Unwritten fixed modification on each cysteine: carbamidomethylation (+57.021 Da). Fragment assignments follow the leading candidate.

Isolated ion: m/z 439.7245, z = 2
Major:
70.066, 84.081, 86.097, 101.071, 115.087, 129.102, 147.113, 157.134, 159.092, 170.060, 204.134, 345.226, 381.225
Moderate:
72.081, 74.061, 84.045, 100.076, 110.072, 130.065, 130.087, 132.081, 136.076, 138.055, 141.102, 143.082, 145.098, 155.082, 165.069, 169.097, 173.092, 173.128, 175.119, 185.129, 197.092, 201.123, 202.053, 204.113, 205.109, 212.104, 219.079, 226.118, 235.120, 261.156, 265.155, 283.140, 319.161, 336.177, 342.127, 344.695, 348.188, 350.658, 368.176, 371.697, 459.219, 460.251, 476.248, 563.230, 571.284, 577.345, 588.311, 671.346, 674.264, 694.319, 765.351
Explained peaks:
147.113  y(1) +K
261.156  y(2) +N
348.188  y(3) +S
476.248  y(4) +Q
694.319  y(6) +SM
765.351  y(7) +A
185.129  b(2) +LA
129.102  y(1)-H2O
130.087  y(1)-NH3
459.219  y(4)-NH3
157.134  a(2)
84.045  Q-NH3 immonium
84.081  K-NH3 immonium
86.097  L/I immonium
101.071  Q immonium
Suggested sequence: LASMQSNK
Match confidence: 0.99
Next best: n/a
Modified residues: none | Elemental formula: C35H63N11O13S | Calculated mass: 877.4328 Da | Precursor mass error: +1.9 ppm | Backbone bonds with an ion: 6 of 7 | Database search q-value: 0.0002 | Protein: Transthyretin-like protein 15 (ttr-15, Q22288)

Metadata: The study covers Caenorhabditis elegans and Homo sapiens. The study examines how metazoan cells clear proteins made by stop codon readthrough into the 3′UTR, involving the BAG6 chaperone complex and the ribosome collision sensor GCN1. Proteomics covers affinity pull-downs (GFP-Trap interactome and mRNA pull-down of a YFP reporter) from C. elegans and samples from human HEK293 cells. The proteins had been digested by trypsin. For these measurements the instrument was Q Exactive HF and fragmentation was done by HCD.